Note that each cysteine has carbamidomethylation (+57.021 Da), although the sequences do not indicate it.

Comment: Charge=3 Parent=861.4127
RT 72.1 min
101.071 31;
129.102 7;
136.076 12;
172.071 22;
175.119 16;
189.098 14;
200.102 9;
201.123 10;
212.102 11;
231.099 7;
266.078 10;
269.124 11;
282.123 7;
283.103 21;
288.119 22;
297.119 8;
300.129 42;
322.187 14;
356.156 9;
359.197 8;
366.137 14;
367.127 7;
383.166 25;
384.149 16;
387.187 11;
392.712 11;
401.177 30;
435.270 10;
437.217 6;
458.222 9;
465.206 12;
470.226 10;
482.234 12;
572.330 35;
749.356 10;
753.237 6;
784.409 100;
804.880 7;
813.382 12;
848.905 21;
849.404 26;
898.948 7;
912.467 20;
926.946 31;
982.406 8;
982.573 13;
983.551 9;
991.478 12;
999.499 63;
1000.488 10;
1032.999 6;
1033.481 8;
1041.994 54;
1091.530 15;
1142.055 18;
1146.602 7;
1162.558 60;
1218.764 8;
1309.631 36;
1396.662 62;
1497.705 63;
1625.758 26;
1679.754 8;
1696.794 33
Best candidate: NGQTVTEGVAQTSFYSQPDHLFR
Probability: 0.99
Modified residues: none | Theoretical neutral mass: 2581.2197 Da | Precursor mass error: -1.3 ppm | Precursor neutral mass: 2581.216 Da
Fragment annotation:
y1 175.119
y2 322.187
y3 435.270
y4 572.330
y6 784.409
y6^2 392.712
y7 912.467
y8 999.499
y9 1162.558
y10 1309.631
y11 1396.662
y12 1497.705
y12^2 749.356
y13 1625.758
y13^2 813.382
y14 1696.794
y14^2 848.905
y16^2 926.946
y17^2 991.478
y18^2 1041.994
y19^2 1091.530
y20^2 1142.055
b2 172.071
b3 300.129
b4 401.177
y13-NH3^2 804.880
y18-H2O^2 1032.999
y18-NH3^2 1033.481
b3-NH3 283.103
b4-H2O 383.166
b4-NH3 384.149
b5-H2O 482.234
internal-AQ 200.102
internal-TV 201.123
internal-TE 231.099
internal-TEG 288.119
internal-VTEG 387.187
imm. Q 101.071
imm. Y 136.076
y14^2 isotope 849.404

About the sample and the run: Biological source: Homo sapiens. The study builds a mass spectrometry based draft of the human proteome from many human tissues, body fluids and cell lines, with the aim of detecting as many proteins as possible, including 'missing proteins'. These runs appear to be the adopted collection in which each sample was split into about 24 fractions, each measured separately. The peptides come from proteins digested with trypsin. The spectra were recorded with HCD fragmentation.